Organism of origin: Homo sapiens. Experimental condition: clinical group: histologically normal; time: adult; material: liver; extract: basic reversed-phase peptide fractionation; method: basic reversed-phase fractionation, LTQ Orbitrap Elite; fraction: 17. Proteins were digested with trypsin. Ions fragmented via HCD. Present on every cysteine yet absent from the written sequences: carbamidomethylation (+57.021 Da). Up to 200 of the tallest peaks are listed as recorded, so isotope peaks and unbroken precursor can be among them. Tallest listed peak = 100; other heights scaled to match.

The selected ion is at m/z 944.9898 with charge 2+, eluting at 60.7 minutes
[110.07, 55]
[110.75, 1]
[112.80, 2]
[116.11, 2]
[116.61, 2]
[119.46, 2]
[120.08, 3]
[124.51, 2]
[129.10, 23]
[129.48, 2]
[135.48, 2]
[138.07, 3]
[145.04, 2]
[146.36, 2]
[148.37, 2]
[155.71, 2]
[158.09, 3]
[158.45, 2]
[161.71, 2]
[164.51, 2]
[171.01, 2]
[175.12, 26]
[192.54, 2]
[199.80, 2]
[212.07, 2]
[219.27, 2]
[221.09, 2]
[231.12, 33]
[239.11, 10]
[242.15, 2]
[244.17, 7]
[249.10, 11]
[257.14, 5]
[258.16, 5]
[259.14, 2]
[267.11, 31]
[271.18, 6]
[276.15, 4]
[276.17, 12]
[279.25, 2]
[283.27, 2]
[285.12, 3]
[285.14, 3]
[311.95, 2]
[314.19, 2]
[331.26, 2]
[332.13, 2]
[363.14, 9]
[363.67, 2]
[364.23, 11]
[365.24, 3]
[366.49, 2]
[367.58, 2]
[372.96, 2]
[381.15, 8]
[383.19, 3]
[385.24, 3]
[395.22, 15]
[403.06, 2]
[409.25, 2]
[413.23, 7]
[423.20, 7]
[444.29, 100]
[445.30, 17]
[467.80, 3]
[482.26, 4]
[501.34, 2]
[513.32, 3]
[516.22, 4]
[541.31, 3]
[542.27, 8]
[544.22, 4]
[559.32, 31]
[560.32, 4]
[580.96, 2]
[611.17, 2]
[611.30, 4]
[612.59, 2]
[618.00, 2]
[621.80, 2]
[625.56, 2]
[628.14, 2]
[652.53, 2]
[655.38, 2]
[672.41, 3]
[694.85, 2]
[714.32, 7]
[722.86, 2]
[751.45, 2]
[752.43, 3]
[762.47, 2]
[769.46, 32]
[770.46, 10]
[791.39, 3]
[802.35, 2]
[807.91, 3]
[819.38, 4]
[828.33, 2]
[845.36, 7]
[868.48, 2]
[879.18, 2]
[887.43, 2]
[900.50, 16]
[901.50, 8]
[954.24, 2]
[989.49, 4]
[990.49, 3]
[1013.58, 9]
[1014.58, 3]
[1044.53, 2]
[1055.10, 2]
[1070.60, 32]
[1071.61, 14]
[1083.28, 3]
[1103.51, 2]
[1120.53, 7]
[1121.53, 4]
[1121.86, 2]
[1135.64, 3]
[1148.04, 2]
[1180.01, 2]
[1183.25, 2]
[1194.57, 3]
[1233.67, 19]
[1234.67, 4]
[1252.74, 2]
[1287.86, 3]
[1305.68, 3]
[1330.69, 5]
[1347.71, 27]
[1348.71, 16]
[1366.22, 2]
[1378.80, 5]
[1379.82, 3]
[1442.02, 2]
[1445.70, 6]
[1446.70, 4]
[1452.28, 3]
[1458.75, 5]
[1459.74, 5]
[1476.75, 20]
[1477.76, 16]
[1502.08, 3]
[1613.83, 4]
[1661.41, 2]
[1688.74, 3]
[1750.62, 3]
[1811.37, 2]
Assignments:
- 175.12: y1 +R
- 444.29: y4 +GVL
- 559.32: y5 +N(deam)
- 672.41: y6 +L
- 769.46: y7 +P
- 900.50: y8 +M
- 1013.58: y9 +L
- 1070.60: y10 +G
- 1233.67: y11 +Y
- 1347.71: y12 +N
- 1476.75: y13 +E
- 1613.83: y14 +H
- 276.17: b2 +FK
- 413.23: b3 +H
- 542.27: b4 +E
- 819.38: b6 +NY
- 989.49: b8 +GL
- 1120.53: b9 +M
- 1445.70: b12 +PLN(deam)
- 158.09: y1-17
- 271.18: y2-17
- 655.38: y6-17
- 752.43: y7-17
- 1458.75: y13-18
- 1459.74: y13-17
- 258.16: b2-18
- 259.14: b2-17
- 395.22: b3-18
- 802.35: b6-17
- 385.24: a3
- 791.39: a6
- 221.09: int(YG)
- 239.11: int(HE-28)
- 249.10: int(HE-18)
- 267.11: int(HE)
- 363.14: int(HEN-18)
- 381.15: int(HEN)
- 383.19: int(PLN(deam)G)
- 482.26: int(PLN(deam)GV)
- 544.22: int(HENY)
- 110.07: imm H
- 120.08: imm F
- 445.30: y4+i
- 560.32: y5+i
- 770.46: y7+i
- 901.50: y8+i
- 990.49: b8+i
- 1014.58: y9+i
- 1071.61: y10+i
- 1121.53: b9+i
- 1234.67: y11+i
- 1348.71: y12+i
- 1446.70: b12+i
- 1477.76: y13+i
Sequence: FKHENYGLMPLN(deam)GVLR (confidence 0.99)
Monoisotopic mass: 1887.9665 Da
Precursor error: -0.8 ppm
Source protein: Flavin-containing monooxygenase 3 (FMO3, P31513)
Organism: Homo sapiens
Observed mass: 1887.965 Da